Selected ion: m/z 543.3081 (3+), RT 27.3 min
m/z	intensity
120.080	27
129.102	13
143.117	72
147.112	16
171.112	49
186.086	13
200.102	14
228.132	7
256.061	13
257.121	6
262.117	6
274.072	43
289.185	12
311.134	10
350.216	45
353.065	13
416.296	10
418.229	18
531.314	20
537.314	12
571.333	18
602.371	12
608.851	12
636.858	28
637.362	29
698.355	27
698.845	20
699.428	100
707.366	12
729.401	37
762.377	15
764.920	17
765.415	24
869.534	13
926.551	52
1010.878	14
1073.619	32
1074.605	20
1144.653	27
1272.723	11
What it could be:
#1 VAGQGAAFGGLPWLRK 99%
Elemental formula: C76H118N22O18 | Monoisotopic mass: 1626.8994 Da | Error: +1.9 ppm | Explained intensity: 72% | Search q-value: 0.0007 | Source protein: Tas protein (CCNA_03777, A0A0H3CEA3) | Position in protein: 88-103 | Precursor neutral mass: 1626.902 Da | Residues whose order the peaks leave open: G5-A6, G10-L11, L14-R15
Peak identities: y5 699.428; a2 143.117; y8 926.551; b2 171.112; y5++ 350.216; y14++ 729.401; y9 1073.619; y12++ M+1 637.362; y12++ 636.858; F immonium 120.080; y10 1144.653; y15++ M+1 765.415; y15++ 764.920; y1 147.112; int(GAA) 200.102; int(GQ) 186.086; y1-H2O 129.102; y7 869.534; y9++ 537.314; y4 602.371; y12 1272.723; y3 416.296; b3 228.132; int(AGQ) 257.121; int(FGG) 262.117

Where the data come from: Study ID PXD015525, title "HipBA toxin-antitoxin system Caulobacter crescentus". Organism of origin: Caulobacter vibrioides NA1000. Experimental condition: strain: NA1000; material: cells; genotype: wild type; time: exponential phase; medium: PYE; extract: SCX fraction, IMAC phosphopeptide enrichment. Digestion was done with trypsin. MS instrument: Q Exactive | fragmentation: HCD.